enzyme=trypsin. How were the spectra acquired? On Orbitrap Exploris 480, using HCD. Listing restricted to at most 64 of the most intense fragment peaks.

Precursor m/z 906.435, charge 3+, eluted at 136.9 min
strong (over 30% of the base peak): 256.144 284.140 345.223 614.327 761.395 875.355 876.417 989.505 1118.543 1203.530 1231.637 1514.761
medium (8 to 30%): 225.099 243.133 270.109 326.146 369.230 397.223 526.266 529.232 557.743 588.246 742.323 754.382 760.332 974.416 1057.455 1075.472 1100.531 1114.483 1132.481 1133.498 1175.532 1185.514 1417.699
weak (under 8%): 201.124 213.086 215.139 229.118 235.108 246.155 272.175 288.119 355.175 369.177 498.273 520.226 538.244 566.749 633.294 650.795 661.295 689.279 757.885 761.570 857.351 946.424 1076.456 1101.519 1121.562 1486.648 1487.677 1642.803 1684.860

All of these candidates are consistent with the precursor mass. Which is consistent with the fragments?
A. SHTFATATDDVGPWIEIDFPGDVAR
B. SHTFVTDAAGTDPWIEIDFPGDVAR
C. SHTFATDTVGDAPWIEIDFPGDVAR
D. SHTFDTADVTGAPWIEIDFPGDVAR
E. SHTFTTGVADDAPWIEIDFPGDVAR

D fits best. Matched b and y ions stand at 16 for A, 16 for B, 19 for C, 26 for D and 18 for E.

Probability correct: 0.99
Annotated peaks:
| m/z | ion |
|---|---|
| 201.12 | internal VT |
| 215.14 | internal IE-CO |
| 225.10 | b2 |
| 229.12 | internal ID |
| 243.13 | internal IE |
| 246.16 | y2 |
| 256.14 | internal PW-CO |
| 270.11 | internal PGD |
| 284.14 | internal PW |
| 288.12 | internal DTA |
| 326.15 | b3 |
| 345.22 | y3 |
| 355.18 | internal APW |
| 369.18 | internal PGDV |
| 397.22 | internal PWI |
| 526.27 | internal PWIE |
| 529.23 | b10-H2O 2+ |
| 538.24 | b10 2+ |
| 557.74 | b11-H2O 2+ |
| 566.75 | b11 2+ |
| 588.25 | b5 |
| 614.33 | y6 |
| 650.80 | b13 2+ |
| 661.30 | a6 |
| 689.28 | b6 |
| 742.32 | b7-H2O |
| 754.38 | internal PWIEID |
| 757.89 | y13 2+ |
| 760.33 | b7 |
| 761.40 | y7 |
| 857.35 | b8-H2O |
| 875.36 | b8 |
| 876.42 | y8 |
| 946.42 | a9 |
| 974.42 | b9 |
| 989.51 | y9 |
| 1057.46 | b10-H2O |
| 1075.47 | b10 |
| 1100.53 | y10-H2O |
| 1101.52 | y10-NH3 |
| 1114.48 | b11-H2O |
| 1118.54 | y10 |
| 1132.48 | b11 |
| 1175.53 | a12 |
| 1185.51 | b12-H2O |
| 1203.53 | b12 |
| 1231.64 | y11 |
| 1417.70 | y12 |
| 1486.65 | b14 |
| 1514.76 | y13 |
| 1642.80 | y15 |